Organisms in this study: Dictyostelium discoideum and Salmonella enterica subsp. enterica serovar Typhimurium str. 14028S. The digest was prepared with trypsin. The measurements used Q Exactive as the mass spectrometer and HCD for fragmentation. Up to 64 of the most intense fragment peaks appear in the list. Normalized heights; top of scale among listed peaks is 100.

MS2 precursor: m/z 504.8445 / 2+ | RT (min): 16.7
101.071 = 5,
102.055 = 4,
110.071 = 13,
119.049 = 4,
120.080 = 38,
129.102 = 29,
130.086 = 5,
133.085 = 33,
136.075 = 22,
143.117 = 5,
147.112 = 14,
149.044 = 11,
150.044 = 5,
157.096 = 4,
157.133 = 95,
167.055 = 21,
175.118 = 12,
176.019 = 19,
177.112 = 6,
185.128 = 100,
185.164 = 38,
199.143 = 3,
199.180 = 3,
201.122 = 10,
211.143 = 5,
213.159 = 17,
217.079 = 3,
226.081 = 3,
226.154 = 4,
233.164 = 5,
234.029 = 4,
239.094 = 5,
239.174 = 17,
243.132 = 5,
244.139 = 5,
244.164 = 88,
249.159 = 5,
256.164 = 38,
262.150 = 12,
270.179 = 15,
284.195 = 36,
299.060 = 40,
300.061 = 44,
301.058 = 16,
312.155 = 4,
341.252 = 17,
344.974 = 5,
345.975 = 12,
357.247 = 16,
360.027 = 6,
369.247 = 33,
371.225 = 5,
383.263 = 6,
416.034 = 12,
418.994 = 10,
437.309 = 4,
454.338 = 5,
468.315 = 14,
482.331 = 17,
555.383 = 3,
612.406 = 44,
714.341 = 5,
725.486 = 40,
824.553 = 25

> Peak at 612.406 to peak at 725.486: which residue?
For a gap of 113.080, the match is leucine or isoleucine (L/I), with residue mass 113.084.

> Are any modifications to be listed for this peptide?
Nope.

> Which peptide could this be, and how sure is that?
ALVLGVVIPK
ID confidence: 0.99

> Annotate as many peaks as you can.
b2: 185.128
a2: 157.133
y2: 244.164
y6: 612.406
y7: 725.486
int. GVV: 256.164
int. LV-CO: 185.164
b3: 284.195
int. VLGV: 369.247
y1-H2O: 129.102
y8: 824.553
int. LV: 213.159
y3: 357.247
int. VLG: 270.179
y1: 147.112
int. LVLG: 383.263
int. IP: 211.143
y1-NH3: 130.086
y2-H2O: 226.154
int. GV: 157.096
int. VV: 199.143
y5: 555.383

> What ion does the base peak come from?
Peak at m/z 185.128, assigned b2: the first 2 residues (AL), charge 1+.

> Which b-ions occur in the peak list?
b2 and b3.

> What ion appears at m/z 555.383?
m/z: 555.383 | Ion: y5 | Description: the last 5 residues (VVIPK), charge 1+